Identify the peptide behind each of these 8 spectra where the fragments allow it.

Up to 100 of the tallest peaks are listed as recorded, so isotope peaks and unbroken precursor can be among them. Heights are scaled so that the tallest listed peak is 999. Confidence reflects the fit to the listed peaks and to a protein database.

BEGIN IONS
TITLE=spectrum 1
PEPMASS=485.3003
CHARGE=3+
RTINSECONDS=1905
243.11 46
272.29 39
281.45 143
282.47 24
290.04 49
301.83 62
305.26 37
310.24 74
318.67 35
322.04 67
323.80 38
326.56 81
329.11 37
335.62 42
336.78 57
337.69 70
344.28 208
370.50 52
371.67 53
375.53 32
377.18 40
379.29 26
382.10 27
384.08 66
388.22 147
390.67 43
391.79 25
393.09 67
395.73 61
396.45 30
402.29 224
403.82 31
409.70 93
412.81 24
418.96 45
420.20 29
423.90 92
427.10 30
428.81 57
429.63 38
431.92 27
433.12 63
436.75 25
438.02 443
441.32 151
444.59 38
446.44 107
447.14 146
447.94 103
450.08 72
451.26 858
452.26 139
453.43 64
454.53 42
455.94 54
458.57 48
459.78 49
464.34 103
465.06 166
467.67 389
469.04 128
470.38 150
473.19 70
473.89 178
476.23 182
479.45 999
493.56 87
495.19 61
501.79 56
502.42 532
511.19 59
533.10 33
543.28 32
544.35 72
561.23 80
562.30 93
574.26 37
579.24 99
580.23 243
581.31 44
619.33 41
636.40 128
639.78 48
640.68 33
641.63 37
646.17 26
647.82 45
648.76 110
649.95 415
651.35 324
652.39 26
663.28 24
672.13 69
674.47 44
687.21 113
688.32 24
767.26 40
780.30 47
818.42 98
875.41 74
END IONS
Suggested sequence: K[+304.2071]QLEAEK[+304.2071] (0.45); or [+304.2071]-KQLEAEK[+304.2071] (0.35); or anything else (0.20)
The fragments leave the site open.
Matched peaks (first sequence): 479.45 prec-H2O³⁺, 451.26 y1, 502.42 b6²⁺, 438.02 b5²⁺, 651.35 y3, 580.23 y2, 402.29 b4²⁺, 447.14 y5²⁺, 281.45 b2²⁺, 452.26 y1 isotope, 562.30 y2-H2O, 561.23 b2, 780.30 y4, 674.47 b3, 581.31 y2 isotope, 652.39 y3 isotope

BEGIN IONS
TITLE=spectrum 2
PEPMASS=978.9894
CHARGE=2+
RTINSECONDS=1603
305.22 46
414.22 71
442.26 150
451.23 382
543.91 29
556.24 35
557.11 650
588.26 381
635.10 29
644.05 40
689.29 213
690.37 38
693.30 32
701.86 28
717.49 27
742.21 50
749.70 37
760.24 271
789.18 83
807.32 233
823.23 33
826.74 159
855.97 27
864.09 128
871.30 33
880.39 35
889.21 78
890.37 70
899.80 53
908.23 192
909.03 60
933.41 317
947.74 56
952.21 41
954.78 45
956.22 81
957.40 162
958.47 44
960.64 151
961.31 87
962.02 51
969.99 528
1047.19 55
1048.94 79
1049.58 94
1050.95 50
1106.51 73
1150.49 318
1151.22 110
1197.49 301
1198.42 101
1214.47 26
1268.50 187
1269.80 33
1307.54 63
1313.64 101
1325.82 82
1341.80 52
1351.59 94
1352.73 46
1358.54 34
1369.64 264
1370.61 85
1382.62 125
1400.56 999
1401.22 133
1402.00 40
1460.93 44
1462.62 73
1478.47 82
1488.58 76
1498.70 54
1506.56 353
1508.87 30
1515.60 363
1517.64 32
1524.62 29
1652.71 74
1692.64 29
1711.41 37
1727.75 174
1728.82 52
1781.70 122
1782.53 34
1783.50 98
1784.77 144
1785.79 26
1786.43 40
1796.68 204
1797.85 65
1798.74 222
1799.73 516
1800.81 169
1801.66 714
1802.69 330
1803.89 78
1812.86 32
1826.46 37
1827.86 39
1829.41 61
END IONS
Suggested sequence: [+304.2071]-HN[+0.9840]SYTC[+57.0215]EATHK[+304.2071] (0.99)
Modified residues: a TMTpro tag on the N-terminus, deamidation on N2, carbamidomethylation on C6 and a TMTpro tag on K11
Calculated mass: 1955.9657 Da
Precursor error: -0.7 ppm
Matched intensity: 52%
Matched peaks: 1400.56 y9, 557.11 b2, 969.99 prec-H2O²⁺, 451.23 y1, 588.26 y2, 1515.60 y10, 1506.56 b10, 1150.49 y7, 1197.49 b7, 760.24 y4, 1369.64 b9, 807.32 b4, 689.29 y3, 908.23 b5, 1268.50 b8, 442.26 b1, 1382.62 y9-H2O, 1313.64 y8, 1198.42 b7 isotope, 1049.58 y6, 1351.59 b9-H2O, 1370.61 b9 isotope, 789.18 b4-H2O, 1488.58 b10-H2O, 414.22 a1, 909.03 b5 isotope, 1352.73 b9-H2O isotope, 690.37 y3 isotope, 880.39 a5, 871.30 y5-H2O

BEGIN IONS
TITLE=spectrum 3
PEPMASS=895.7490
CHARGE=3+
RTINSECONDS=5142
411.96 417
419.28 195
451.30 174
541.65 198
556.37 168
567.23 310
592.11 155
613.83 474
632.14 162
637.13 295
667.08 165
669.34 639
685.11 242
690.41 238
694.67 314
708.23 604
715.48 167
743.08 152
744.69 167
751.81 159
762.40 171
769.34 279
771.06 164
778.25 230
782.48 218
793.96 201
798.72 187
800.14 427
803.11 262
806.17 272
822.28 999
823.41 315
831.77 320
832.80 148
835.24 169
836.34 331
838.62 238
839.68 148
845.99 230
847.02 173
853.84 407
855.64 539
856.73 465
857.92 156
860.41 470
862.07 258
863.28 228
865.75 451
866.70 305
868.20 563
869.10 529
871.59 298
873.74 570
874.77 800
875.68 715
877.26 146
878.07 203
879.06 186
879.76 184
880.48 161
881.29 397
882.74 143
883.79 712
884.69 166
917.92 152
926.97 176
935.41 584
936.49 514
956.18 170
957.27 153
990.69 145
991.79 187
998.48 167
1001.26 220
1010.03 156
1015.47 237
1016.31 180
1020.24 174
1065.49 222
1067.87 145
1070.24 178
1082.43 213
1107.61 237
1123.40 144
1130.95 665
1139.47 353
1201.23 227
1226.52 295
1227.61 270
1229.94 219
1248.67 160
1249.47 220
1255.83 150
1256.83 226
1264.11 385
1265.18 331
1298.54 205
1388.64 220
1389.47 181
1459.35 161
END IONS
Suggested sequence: [+304.2071]-NAFAC[+57.0215]FDEEASGFIHEDH[+15.9949]LR (0.60); or [+304.2071]-NAFAC[+57.0215]FDEEASGFIH[+15.9949]EDHLR (0.10); or anything else (0.30)
The fragments leave the site open.
Matched peaks (first sequence): 822.28 y6, 708.23 b4, 935.41 y7, 868.20 b5, 613.83 y10²⁺, 800.14 b18³⁺, 1139.47 y9, 836.34 y14²⁺, 823.41 y6 isotope, 1226.52 y10, 637.13 b3, 1227.61 y10 isotope, 685.11 y5, 1015.47 b6, 778.25 y13²⁺, 1065.49 b16²⁺ or y8-NH3, 1388.64 b9, 1001.26 b15²⁺, 1082.43 y8, 419.28 b1, 1389.47 b9 isotope, 1016.31 b6 isotope, 556.37 y4

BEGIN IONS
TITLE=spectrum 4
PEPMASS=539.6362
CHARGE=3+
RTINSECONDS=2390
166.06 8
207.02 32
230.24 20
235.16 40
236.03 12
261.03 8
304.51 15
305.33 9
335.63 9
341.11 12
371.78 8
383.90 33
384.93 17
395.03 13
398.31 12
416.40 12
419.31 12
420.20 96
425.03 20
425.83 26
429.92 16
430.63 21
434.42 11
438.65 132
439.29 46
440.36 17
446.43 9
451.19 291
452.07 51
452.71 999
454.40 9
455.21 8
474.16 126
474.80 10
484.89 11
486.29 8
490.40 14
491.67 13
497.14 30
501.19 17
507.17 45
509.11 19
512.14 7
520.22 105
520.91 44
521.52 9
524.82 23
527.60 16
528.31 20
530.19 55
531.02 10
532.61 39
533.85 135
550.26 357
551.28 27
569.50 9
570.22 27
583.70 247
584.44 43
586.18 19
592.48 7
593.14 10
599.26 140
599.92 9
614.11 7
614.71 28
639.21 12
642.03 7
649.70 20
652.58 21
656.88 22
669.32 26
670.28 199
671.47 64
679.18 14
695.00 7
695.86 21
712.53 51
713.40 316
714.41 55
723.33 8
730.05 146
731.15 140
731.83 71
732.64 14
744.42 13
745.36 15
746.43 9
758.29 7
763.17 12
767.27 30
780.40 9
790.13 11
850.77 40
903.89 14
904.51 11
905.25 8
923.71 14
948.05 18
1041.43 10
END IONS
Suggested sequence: [+304.2071]-N[+0.9840]SYPHYVK[+304.2071] (0.99)
Modified residues: a TMTpro tag on the N-terminus, deamidation on N1 and a TMTpro tag on K8
Calculated mass: 1615.8855 Da
Precursor error: +0.8 ppm
Matched intensity: 62%
Matched peaks: 452.71 b5²⁺, 550.26 y2, 713.40 y3, 451.19 y1, 583.70 b7²⁺, 670.28 b3, 599.26 y7²⁺, 533.85 prec-H2O³⁺, 474.16 y5²⁺, 420.20 b1, 671.47 b3 isotope, 714.41 y3 isotope, 452.07 y1 isotope, 507.17 b2, 767.27 b4, 551.28 y2 isotope, 425.83 y4²⁺

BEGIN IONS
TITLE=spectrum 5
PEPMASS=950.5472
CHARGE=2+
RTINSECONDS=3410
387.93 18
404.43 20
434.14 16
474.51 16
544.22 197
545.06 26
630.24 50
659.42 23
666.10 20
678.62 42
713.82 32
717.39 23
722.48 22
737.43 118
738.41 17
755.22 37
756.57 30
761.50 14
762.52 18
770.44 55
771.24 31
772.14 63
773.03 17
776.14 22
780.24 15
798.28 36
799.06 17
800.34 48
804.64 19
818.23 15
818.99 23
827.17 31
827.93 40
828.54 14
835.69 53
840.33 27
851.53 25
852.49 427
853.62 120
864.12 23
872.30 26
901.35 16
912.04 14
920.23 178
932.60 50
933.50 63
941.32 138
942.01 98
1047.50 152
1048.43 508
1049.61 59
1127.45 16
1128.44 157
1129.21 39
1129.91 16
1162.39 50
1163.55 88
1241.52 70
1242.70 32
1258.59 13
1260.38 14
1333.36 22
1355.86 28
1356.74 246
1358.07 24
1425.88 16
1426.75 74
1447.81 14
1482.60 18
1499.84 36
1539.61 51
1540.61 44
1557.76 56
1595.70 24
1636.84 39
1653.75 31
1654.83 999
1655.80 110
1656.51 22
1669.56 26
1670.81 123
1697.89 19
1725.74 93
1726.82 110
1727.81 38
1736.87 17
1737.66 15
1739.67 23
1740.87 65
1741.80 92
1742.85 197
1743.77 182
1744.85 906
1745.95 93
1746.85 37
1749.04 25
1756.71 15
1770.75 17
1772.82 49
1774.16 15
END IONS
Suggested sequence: [+304.2071]-K[+304.2071]DFELNALN[+0.9840]AR (0.90)
Modified residues: a TMTpro tag on the N-terminus, a TMTpro tag on K1 and deamidation on N9
Calculated mass: 1899.0711 Da
Precursor error: +4.6 ppm
Matched intensity: 42%
Matched peaks: 1654.83 b9, 1048.43 y9, 852.49 b2, 1128.44 b4, 941.32 prec-H2O²⁺, 853.62 b2 isotope, 737.43 b1, 1655.80 b9 isotope, 1726.82 b10 isotope, 1725.74 b10, 1163.55 y10, 1426.75 b7, 1241.52 b5, 1049.61 y9 isotope, 1636.84 b9-H2O, 755.22 y7-NH3, 1242.70 b5 isotope, 738.41 b1 isotope

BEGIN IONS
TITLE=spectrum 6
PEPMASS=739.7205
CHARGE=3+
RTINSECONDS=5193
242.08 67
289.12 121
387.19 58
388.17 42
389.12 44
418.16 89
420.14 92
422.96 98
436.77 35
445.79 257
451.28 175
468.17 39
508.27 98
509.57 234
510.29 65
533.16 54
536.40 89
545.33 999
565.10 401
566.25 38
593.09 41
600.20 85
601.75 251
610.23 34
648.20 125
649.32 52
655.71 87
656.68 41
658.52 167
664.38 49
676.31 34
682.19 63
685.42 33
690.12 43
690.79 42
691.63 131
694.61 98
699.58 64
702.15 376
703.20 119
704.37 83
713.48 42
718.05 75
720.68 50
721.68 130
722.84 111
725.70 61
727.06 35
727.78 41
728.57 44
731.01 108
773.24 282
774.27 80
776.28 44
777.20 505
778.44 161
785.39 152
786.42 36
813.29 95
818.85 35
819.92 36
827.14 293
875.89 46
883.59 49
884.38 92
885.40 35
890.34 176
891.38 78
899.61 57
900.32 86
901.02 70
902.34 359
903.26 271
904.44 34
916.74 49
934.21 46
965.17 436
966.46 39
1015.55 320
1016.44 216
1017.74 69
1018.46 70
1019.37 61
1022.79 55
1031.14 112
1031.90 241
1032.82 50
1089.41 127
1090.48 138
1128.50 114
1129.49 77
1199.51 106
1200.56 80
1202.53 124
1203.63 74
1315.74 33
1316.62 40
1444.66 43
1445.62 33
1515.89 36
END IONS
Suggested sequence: [+304.2071]-DLN[+0.9840]ELQALIEAHFENR (0.99)
Modified residues: a TMTpro tag on the N-terminus and deamidation on N3
Calculated mass: 2216.1398 Da
Precursor error: -0.1 ppm
Matched intensity: 63%
Matched peaks: 545.33 b7²⁺, 777.20 b4, 965.17 b14²⁺, 565.10 y4, 702.15 y5, 902.34 y7, 1015.55 y8, 827.14 b12²⁺, 773.24 y6, 445.79 b5²⁺, 601.75 b8²⁺, 1016.44 y8 isotope, 890.34 b5, 658.52 b9²⁺, 785.39 y13²⁺, 1089.41 b7, 648.20 b3, 1202.53 b8, 289.12 y2, 703.20 y5 isotope, 1128.50 y9, 1199.51 y10, 508.27 y8²⁺, 420.14 b1, 418.16 y3, 655.71 y11-NH3²⁺ or y11-H2O²⁺, 900.32 b13²⁺, 600.20 y10²⁺, 774.27 y6 isotope, 1200.56 y10 isotope, 1129.49 y9 isotope, 1203.63 b8 isotope, 1018.46 b6, 387.19 y6²⁺, 533.16 b2, 720.68 y12²⁺, 664.38 y11²⁺, 1444.66 b10, 566.25 y4 isotope, 1445.62 b10 isotope, 1315.74 b9

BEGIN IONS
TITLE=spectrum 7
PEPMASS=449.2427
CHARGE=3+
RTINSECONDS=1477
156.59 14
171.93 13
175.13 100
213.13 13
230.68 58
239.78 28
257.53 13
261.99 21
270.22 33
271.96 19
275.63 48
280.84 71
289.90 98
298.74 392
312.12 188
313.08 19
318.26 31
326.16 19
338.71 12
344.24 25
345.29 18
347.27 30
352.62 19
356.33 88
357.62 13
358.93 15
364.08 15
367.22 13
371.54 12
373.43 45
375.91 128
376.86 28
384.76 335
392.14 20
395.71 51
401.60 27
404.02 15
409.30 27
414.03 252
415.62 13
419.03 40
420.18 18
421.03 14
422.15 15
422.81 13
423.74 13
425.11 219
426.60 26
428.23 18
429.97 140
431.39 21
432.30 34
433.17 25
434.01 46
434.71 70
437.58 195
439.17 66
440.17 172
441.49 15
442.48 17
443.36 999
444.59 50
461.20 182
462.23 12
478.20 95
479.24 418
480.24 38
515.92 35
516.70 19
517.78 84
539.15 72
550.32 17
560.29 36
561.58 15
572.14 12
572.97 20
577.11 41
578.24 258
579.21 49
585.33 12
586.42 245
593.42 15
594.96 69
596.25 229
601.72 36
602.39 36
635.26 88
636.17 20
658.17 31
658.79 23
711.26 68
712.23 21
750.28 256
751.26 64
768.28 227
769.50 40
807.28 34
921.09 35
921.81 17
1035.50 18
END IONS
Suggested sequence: [+304.2071]-SSVGN[+0.9840]GNLHR (0.99)
Modified residues: a TMTpro tag on the N-terminus and deamidation on N5
Calculated mass: 1344.7071 Da
Precursor error: -0.6 ppm
Matched intensity: 64%
Matched peaks: 443.36 prec-H2O³⁺, 479.24 b2, 298.74 y5²⁺, 384.76 y7²⁺, 578.24 b3, 750.28 b5, 586.42 b9²⁺, 596.25 y5, 768.28 y7, 425.11 y3, 312.12 y2, 461.20 b2-H2O or b7²⁺, 375.91 b5²⁺, 175.13 y1, 478.20 y9²⁺, 356.33 y6²⁺, 635.26 b4, 517.78 b8²⁺, 539.15 y4, 711.26 y6, 480.24 b2 isotope, 560.29 b3-H2O, 807.28 b6, 712.23 y6 isotope, 392.14 b1, 636.17 b4 isotope

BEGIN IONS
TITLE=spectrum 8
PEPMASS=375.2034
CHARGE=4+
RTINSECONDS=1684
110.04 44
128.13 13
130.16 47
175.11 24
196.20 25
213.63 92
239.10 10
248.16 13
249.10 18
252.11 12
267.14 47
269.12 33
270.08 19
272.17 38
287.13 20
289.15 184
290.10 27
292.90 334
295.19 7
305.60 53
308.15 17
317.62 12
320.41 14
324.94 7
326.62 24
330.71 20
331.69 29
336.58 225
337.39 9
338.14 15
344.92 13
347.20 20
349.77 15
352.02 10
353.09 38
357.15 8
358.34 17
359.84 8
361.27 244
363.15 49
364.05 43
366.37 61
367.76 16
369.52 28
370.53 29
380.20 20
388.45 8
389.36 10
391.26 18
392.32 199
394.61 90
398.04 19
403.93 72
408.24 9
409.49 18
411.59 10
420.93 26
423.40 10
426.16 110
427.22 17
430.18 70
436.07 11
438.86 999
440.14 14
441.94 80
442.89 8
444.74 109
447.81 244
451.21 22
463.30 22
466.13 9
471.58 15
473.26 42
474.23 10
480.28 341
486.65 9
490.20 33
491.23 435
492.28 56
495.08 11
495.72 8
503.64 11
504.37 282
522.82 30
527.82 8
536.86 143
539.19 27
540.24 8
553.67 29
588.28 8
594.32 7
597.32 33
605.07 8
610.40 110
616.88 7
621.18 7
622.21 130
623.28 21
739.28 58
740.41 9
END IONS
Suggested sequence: [+304.2071]-SVMHEALHNR (0.99)
Modified residues: a TMTpro tag on the N-terminus
Calculated mass: 1496.7843 Da
Precursor error: +0.1 ppm
Matched intensity: 70%
Matched peaks: 438.86 y7²⁺, 491.23 b2, 480.28 b6²⁺, 292.90 y7³⁺, 504.37 y8²⁺, 361.27 y6-H2O²⁺, 336.58 y8³⁺, 392.32 b1, 289.15 y2, 536.86 b7²⁺, 622.21 b3, 610.40 y5, 426.16 y3, 444.74 b5²⁺, 213.63 y3²⁺, 739.28 y6, 492.28 b2 isotope, 305.60 y5²⁺, 110.04 imm. H, 473.26 b2-H2O, 539.19 y4, 175.11 y1, 463.30 a2, 623.28 b3 isotope, 427.22 y3 isotope, 474.23 b2-H2O isotope, 740.41 y6 isotope, 540.24 y4 isotope

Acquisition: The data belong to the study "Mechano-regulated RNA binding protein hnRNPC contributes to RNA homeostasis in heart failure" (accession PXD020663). Species sampled: Homo sapiens. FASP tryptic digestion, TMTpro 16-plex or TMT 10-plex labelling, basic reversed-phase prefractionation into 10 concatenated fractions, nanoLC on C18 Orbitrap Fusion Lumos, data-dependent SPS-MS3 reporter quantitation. Protease: trypsin. MS/MS on Orbitrap Fusion Lumos, fragmentation by CID. Low-resolution MS/MS; allow 0.5 m/z on fragment masses.